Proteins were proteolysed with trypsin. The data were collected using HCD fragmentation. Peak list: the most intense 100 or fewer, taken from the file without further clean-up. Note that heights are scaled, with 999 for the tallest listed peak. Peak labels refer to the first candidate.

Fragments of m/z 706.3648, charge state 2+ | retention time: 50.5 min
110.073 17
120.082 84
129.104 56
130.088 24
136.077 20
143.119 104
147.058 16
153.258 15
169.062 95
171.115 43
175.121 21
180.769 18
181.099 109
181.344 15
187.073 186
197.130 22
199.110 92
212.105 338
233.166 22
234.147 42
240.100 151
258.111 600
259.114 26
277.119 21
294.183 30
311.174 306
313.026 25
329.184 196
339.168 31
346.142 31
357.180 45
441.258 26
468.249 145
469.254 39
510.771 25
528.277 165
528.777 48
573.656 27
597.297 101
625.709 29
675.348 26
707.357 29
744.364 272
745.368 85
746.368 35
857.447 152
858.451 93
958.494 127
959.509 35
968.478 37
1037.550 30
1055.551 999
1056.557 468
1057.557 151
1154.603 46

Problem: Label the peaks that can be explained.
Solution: imm. F 120.082; y1-H2O 129.104; y1-NH3 130.088; int(AV-CO) 143.119; b2-H2O 169.062; int(AV) 171.115; int(PT-H2O) 181.099; b2 187.073; int(VP) 197.130; int(PT) 199.110; y2 234.147; b3-H2O 240.100; b3 258.111; b3 isotope 259.114; int(FE) 277.119; a4 329.184; b4-H2O 339.168; b4 357.180; y4 468.249; y4 isotope 469.254; y9++ 528.277; y9++ isotope 528.777; y5 597.297; y6 744.364; y6 isotope 745.368; y6 2nd isotope 746.368; y7 857.447; y7 isotope 858.451; y8 958.494; y9 1055.551; y9 isotope 1056.557; y9 2nd isotope 1057.557

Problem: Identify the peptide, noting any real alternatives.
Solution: EGAVPTIFESFSK [99%]

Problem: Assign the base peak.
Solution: The ion y9 accounts for m/z 1055.551: the last 9 residues (PTIFESFSK), charge 1+.